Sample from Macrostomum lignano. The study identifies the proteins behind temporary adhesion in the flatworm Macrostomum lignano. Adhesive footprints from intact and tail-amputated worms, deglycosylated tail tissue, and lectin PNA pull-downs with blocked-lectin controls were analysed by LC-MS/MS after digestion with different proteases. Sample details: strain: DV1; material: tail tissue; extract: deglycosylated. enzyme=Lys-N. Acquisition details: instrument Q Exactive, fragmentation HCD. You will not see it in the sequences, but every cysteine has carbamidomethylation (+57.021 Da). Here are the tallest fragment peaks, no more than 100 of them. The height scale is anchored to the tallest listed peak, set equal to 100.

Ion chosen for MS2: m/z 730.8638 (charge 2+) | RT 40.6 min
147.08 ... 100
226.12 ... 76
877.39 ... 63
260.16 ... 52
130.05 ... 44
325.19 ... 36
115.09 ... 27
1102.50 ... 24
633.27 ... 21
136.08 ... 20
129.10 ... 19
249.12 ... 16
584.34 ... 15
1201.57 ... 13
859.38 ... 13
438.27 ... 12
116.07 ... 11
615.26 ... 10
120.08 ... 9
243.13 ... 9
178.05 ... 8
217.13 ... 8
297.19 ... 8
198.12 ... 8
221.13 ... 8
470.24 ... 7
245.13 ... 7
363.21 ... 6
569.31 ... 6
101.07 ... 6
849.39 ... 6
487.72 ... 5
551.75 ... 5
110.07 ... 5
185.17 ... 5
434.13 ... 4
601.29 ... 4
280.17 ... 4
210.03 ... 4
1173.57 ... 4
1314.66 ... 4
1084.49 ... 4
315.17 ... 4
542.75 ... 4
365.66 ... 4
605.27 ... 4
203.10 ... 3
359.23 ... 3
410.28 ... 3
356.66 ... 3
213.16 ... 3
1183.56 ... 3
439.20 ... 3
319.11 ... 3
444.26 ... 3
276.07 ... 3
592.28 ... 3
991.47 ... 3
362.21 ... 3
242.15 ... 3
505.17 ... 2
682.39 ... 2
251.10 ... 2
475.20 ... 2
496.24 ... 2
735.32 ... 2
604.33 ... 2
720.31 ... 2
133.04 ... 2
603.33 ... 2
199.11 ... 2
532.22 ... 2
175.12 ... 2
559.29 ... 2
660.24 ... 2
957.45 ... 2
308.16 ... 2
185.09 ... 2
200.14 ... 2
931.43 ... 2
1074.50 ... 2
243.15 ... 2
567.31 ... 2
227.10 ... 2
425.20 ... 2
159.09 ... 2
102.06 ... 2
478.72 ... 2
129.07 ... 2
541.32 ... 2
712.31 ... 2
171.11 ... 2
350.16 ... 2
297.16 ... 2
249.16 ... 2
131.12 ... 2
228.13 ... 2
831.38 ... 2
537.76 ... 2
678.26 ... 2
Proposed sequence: KADCGTPFPQVLQ
Assignment confidence: almost certain, 99%
Formula: C64H101N17O20S
Mass error: +0.1 ppm
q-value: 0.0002
Protein match: Fructose-bisphosphate aldolase (A0A1I8GQU2)
Organism: Macrostomum lignano
Residues the ladder does not order: K1-A2
Peaks accounted for:
147.08	y1
226.12	internal-PQ
877.39	b8
260.16	y2
130.05	y1-NH3
325.19	internal-PQV
1102.50	b10
633.27	b6
584.34	y5
1201.57	b11
859.38	b8-H2O
438.27	internal-PQVL
615.26	b6-H2O
120.08	F immonium
243.13	y2-NH3
217.13	internal-PF-CO
198.12	internal-PQ-CO
470.24	internal-PFPQ
245.13	internal-PF
569.31	internal-PFPQV
101.07	Q immonium
849.39	a8
487.72	b9++
551.75	b10++
185.17	internal-VL-CO
434.13	internal-DCGT
601.29	b11++
1173.57	a11
1314.66	b12
1084.49	b10-H2O
315.17	b3
542.75	b10-H2O++
365.66	b7++
605.27	a6
359.23	y3
356.66	b7-H2O++
213.16	internal-VL
1183.56	b11-H2O
439.20	b8++
319.11	internal-CGT
276.07	internal-DC
592.28	b11-H2O++
242.15	y2-H2O
682.39	internal-PFPQVL
475.20	b4
133.04	C(cam) immonium
199.11	internal-TP
532.22	b5
200.14	b2
1074.50	a10
567.31	y5-NH3
478.72	b9-H2O++
129.07	y1-H2O
712.31	b7-H2O
171.11	internal-TP-CO
297.16	b3-H2O
228.13	internal-QV